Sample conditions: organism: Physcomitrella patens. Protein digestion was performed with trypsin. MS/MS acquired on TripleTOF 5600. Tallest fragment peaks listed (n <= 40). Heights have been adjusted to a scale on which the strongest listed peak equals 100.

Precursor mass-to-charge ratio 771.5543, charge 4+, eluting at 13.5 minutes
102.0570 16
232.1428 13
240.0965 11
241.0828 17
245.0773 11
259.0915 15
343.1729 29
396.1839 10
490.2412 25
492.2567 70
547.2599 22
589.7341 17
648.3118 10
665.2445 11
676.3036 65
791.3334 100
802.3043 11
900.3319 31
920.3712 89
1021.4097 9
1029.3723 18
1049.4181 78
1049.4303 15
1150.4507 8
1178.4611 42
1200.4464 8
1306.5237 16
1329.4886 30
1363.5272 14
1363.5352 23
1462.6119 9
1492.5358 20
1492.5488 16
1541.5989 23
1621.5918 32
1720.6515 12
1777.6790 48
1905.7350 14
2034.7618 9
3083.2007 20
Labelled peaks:
- 232.1428: y2 +GR
- 492.2567: y4 +PY
- 900.3319: y5 +C(+305.07)
- 1029.3723: y6 +E
- 1329.4886: y9 +GNE
- 665.2445: y9(2+)
- 1492.5488: y10 +Y
- 1621.5918: y11 +E
- 1720.6515: y12 +V
- 1777.6790: y13 +G
- 1905.7350: y14 +Q
- 2034.7618: y15 +E
- 343.1729: b3 +RAD
- 490.2412: b4 +F
- 547.2599: b5 +G
- 676.3036: b6 +E
- 791.3334: b7 +D
- 920.3712: b8 +E
- 1049.4181: b9 +E
- 1178.4611: b10 +E
- 589.7341: b10(2+)
- 1306.5237: b11 +Q
- 1363.5352: b12 +G
- 1462.6119: b13 +V
- 802.3043: y11-18(2+)
- 648.3118: a6
- 3083.2007: parent
- 241.0828: int(EE-18)
- 245.0773: int(ED)
- 259.0915: int(EE)
Match: RADFGEDEEEQGVEYGNEEC(+305.07)PYGR (good, 90%)
PTMs: glutathionylation on C20 | Share of listed intensity explained: 87%